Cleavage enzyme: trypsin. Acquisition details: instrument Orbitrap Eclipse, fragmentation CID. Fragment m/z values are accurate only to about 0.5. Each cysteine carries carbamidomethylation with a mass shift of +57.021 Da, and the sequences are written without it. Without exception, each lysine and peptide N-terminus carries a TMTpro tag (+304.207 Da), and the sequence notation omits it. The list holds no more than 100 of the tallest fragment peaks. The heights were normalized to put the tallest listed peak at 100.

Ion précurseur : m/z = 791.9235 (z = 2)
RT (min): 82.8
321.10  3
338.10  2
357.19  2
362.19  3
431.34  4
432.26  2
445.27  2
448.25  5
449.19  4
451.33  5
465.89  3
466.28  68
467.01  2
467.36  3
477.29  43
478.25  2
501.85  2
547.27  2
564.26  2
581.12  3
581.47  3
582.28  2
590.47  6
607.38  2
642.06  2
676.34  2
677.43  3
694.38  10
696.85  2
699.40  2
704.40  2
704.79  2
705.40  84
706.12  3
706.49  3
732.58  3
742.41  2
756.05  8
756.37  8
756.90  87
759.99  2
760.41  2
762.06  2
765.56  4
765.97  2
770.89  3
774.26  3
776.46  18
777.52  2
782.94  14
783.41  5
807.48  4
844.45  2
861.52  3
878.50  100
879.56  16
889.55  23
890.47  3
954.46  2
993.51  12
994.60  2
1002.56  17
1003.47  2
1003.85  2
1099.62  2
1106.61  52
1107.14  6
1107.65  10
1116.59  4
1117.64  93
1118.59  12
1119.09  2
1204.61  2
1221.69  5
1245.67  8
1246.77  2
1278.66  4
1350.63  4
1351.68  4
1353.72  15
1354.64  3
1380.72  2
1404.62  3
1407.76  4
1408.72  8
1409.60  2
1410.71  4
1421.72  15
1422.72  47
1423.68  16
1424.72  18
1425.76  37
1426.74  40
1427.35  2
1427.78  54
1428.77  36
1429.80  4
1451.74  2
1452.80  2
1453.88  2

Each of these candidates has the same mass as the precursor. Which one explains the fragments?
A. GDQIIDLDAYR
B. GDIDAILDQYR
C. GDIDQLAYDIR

The answer is GDIDAILDQYR, option B.

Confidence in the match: almost certain, 99%
Assignments:
- 338.10: y2 +YR
- 466.28: y3 +Q
- 694.38: y5 +LD
- 807.48: y6 +I
- 878.50: y7 +A
- 993.51: y8 +D
- 1106.61: y9 +I
- 1221.69: y10 +D
- 362.19: b1 +G
- 477.29: b2 +D
- 590.47: b3 +I
- 705.40: b4 +D
- 776.46: b5 +A
- 889.55: b6 +I
- 1002.56: b7 +L
- 1117.64: b8 +D
- 1245.67: b9 +Q
- 1408.72: b10 +Y
- 321.10: y2-NH3
- 448.25: y3-H2O
- 564.26: y4-NH3
- 1099.62: b8-H2O
- 782.94: p-H2O++
- 478.25: b2 iso1
- 777.52: b5 iso1
- 879.56: y7 iso1
- 890.47: b6 iso1
- 994.60: y8 iso1
- 1003.47: b7 iso1
- 1118.59: b8 iso1
- 1246.77: b9 iso1
- 1409.60: b10 iso1